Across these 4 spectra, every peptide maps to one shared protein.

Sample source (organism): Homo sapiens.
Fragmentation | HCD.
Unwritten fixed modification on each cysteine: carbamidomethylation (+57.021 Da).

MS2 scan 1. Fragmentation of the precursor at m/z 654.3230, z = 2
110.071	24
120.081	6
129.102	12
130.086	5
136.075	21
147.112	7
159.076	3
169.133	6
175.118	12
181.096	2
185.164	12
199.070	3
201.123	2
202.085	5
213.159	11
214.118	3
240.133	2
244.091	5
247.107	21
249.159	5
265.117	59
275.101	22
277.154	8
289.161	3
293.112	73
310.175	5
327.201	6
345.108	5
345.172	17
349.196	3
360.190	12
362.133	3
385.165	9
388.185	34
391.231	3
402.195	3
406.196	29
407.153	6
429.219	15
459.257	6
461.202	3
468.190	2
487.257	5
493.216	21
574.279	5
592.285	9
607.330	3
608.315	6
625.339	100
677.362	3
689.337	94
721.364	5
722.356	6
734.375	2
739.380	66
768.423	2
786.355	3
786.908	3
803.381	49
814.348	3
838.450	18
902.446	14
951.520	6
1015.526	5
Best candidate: EYLVNPVGM[Oxidation]NR, firm
Labelled peaks:
immonium Y	136.075
y1	175.118
LV-CO internal	185.164
LV internal	213.159
VN internal	214.118
YL-CO internal	249.159
a2	265.117
b2-H2O	275.101
YL internal	277.154
y2	289.161
b2	293.112
LVN internal	327.201
y6^2	345.172
b3-H2O	388.185
y7^2	402.195
b3	406.196
y4-CH4SO	429.219
b4-H2O	487.257
y4	493.216
y5	592.285
y6-CH4SO	625.339
y6	689.337
y7-CH4SO	739.380
y7-NH3	786.355
y7	803.381
y8-CH4SO	838.450
y8	902.446
y9	1015.526

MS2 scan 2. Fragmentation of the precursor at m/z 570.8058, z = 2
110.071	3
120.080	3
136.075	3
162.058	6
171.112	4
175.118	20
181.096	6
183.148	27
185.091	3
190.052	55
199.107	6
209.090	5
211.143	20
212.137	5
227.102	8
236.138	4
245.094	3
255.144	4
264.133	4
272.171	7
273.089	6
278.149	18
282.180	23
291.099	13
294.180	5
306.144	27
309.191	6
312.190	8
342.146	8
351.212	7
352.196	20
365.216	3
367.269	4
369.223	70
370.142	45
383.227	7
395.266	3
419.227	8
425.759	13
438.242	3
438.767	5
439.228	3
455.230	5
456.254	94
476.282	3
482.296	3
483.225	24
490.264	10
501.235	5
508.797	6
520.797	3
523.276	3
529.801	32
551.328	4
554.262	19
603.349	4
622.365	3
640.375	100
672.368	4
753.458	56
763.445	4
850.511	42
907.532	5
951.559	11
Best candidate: [Acetyl]-M[Oxidation]TPLALSPPR, firm
Labelled peaks:
a1	162.058
TP-CO internal	171.112
y1	175.118
TP-H2O internal	181.096
PL-CO internal	183.148
SP internal	185.091
b1	190.052
TP internal	199.107
PL internal	211.143
b2-CH4SO	227.102
y2-NH3	255.144
y2	272.171
b2-H2O	273.089
PLA internal	282.180
b2	291.099
TPL-H2O internal	294.180
TPL internal	312.190
y3-H2O	351.212
y3-NH3	352.196
y3	369.223
b3-H2O	370.142
TPLA internal	383.227
PLAL internal	395.266
y8^2	425.759
y4-H2O	438.242
y4-NH3	439.228
y4	456.254
y9^2	476.282
PLALS internal	482.296
b4-H2O	483.225
b4	501.235
y5-H2O	551.328
b5-H2O	554.262
y6-H2O	622.365
y6	640.375
y7	753.458
y8	850.511
y9	951.559

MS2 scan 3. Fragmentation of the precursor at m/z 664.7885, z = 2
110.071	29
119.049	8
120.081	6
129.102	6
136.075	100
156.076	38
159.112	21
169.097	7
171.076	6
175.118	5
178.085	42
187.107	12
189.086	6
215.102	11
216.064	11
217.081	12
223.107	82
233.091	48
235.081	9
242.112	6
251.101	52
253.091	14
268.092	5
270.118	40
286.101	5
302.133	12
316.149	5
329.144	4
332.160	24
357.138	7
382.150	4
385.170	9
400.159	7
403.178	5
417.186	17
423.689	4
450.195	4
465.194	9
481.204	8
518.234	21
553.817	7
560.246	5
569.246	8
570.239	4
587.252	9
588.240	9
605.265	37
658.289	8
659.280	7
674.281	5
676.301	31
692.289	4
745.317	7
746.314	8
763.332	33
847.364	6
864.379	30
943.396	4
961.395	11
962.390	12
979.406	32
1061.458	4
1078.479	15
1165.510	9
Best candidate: YSVDTSASTFNH, firm
Labelled peaks:
immonium H	110.071
immonium F	120.081
immonium Y	136.075
y1	156.076
SV-CO internal	159.112
SV-H2O internal	169.097
TS-H2O internal	171.076
SV internal	187.107
TS internal	189.086
VD internal	215.102
DT internal	217.081
a2	223.107
b2-H2O	233.091
b2	251.101
y2-NH3	253.091
y2	270.118
SVD internal	302.133
VDT internal	316.149
b3-H2O	332.160
y3-NH3	400.159
SVDT internal	403.178
y3	417.186
y8-H2O^2	423.689
STFN internal	450.195
b4	465.194
y9-H2O^2	481.204
y4	518.234
y5-H2O	587.252
y5-NH3	588.240
y5	605.265
y6-H2O	658.289
y6-NH3	659.280
y6	676.301
y7-H2O	745.317
y7-NH3	746.314
y7	763.332
y8	864.379
y9-H2O	961.395
y9-H2O M+1	962.390
y9	979.406
y10-NH3	1061.458
y10	1078.479
y11	1165.510

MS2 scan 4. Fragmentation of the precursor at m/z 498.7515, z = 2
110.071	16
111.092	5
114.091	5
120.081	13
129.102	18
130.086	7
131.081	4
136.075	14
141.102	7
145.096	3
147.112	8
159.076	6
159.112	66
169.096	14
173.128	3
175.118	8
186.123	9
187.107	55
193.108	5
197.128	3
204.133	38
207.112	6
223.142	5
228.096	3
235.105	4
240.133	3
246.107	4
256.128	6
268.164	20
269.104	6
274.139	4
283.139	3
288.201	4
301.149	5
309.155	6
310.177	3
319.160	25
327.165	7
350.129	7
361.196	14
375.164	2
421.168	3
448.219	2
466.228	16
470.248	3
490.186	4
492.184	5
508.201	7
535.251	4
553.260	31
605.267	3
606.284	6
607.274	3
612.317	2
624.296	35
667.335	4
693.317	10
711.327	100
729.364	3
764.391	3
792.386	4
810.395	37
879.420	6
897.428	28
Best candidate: VSVSASFDGK, firm
Labelled peaks:
immonium F	120.081
y1-H2O	129.102
y1-NH3	130.086
SA-CO internal	131.081
y1	147.112
SA internal	159.076
a2	159.112
b2-H2O	169.096
y2-H2O	186.123
b2	187.107
y2	204.133
SF-CO internal	207.112
SAS-H2O internal	228.096
SF internal	235.105
SAS internal	246.107
SVS-H2O internal	256.128
b3-H2O	268.164
SVS internal	274.139
y3-H2O	301.149
y3	319.160
ASFD internal	421.168
y4-H2O	448.219
y4	466.228
y5-H2O	535.251
y5	553.260
y6-H2O	606.284
y6-NH3	607.274
y6	624.296
y7-H2O	693.317
y7	711.327
y8-H2O	792.386
y8	810.395
y9-H2O	879.420
y9	897.428

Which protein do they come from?
Sex comb on midleg-like protein 4 (SCML4, Q8N228).

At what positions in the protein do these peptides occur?
MTPLALSPPR (59-68), VSVSASFDGK (161-170), EYLVNPVGMNR (235-245), YSVDTSASTFNH (246-257).

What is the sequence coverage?
Out of 414 residues, 43; that is 10%.